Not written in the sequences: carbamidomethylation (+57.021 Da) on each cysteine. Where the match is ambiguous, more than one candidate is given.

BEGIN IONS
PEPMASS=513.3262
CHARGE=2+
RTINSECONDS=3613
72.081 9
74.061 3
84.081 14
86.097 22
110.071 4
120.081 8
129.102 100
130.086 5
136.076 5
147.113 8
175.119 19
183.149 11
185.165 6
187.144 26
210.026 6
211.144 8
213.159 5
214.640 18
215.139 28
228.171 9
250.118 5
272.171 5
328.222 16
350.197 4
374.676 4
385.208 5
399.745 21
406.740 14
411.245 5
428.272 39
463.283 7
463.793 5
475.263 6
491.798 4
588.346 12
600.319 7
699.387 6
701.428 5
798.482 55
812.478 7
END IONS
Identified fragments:
72.08	imm. V
84.08	imm. K-NH3
86.10	imm. L/I
175.12	y1
211.14	b2-NH3
228.17	b2
399.75	y7++
463.79	y8++
475.26	y4
588.35	y5
701.43	y6
798.48	y7
Best hit: VKPLLNVSR
Conf.: confident
Other possibilities: none in contention
Modifications: none
Mass error: -1.4 ppm
Share of listed intensity explained: 34%
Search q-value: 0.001
Measured neutral mass: 1024.638 Da
Order not fixed by the main ion series: N6-S8
Further peaks fit a co-eluting peptide: TLLVGDPRR, 2+, precursor 513.81. Ions: b2 215.14, b3 328.22, y3 428.27, y5 600.32, y6 699.39, y7 812.48

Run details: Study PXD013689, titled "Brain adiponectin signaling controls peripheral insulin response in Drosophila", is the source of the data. The sample was prepared from Drosophila melanogaster. The sample: material: whole larvae lysate; extract: anti-Myc immunoprecipitation. Digestion: trypsin. Run on Q Exactive.